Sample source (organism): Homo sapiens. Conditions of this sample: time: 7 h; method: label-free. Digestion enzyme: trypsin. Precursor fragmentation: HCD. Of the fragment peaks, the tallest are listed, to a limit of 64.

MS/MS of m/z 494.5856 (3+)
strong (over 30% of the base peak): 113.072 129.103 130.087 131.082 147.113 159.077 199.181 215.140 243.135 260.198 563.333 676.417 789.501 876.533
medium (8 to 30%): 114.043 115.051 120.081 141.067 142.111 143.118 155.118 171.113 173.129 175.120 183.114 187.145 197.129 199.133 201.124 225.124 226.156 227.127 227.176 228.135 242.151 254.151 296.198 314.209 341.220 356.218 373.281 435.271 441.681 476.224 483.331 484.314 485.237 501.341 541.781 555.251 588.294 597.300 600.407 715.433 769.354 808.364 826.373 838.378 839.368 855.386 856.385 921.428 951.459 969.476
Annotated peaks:
| m/z | ion |
|---|---|
| 147.11 | y(1) |
| 260.20 | y(2) |
| 373.28 | y(3) |
| 187.15 | y(3)++ |
| 501.34 | y(4) |
| 600.41 | y(5) |
| 855.39 | y(7) |
| 159.08 | b(2) |
| 129.10 | y(1)-H2O |
| 130.09 | y(1)-NH3 |
| 483.33 | y(4)-H2O |
| 484.31 | y(4)-NH3 |
| 476.22 | y(8)-NH3++ |
| 141.07 | b(2)-H2O |
| 254.15 | b(3)-H2O |
| 131.08 | a(2) |
| 296.20 | int ILS-H2O |
| 314.21 | int ILS |
| 341.22 | int VQL |
| 356.22 | int IEI |
Assignment: GTIEILSDVQLIK + an iron(III) ion in place of three protons (+52.911 Da) (site open) (fairly confident, 90%)
Precursor neutral mass: 1480.735 Da